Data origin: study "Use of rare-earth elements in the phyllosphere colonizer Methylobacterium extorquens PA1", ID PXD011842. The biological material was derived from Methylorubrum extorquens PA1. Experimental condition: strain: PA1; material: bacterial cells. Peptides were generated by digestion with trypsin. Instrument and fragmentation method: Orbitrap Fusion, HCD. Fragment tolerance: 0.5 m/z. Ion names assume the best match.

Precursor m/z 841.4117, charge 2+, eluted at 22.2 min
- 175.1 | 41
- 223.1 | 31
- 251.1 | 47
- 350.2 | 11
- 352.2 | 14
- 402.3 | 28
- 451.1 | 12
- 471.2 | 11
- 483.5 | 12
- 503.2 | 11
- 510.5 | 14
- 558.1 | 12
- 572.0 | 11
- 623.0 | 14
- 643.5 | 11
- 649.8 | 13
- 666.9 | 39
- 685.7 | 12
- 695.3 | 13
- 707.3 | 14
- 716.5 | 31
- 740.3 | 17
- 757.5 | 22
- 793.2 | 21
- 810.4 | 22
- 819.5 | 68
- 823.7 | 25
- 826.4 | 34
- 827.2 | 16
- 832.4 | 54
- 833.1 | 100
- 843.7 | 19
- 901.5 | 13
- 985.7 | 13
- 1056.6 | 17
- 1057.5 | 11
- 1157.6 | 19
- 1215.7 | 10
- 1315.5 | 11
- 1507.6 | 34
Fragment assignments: 175.1 -> y1 +R, 402.3 -> y3 +AR, 757.5 -> y6 +PEE, 901.5 -> y8 +GS, 666.9 -> y13^2, 716.5 -> y14^2 +V, 251.1 -> b2 +SY, 350.2 -> b3 +V, 451.1 -> b4 +T, 1507.6 -> b15, 740.3 -> y6-NH3, 826.4 -> y7-H2O, 1056.6 -> y10-NH3, 1157.6 -> y11-NH3, 1315.5 -> y13-NH3, 707.3 -> y14-H2O^2, 223.1 -> a2, 810.4 -> a9, 832.4 -> p-H2O^2, 1057.5 -> y10-NH3 13C
Top hit: SYVTGTATGSPEEARR
Probability correct: 90%
Chemical formula: C69H112N22O27 | Error: +1.3 ppm | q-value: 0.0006 | Source protein: Outer membrane protein assembly factor BamA (bamA, A0A2N9ASX0) | Protein's organism: Methylorubrum extorquens | Observed mass: 1680.809 Da | Residues whose order the peaks leave open: S1-Y2, G5-T8, G9-S10, P11-E13, A14-R15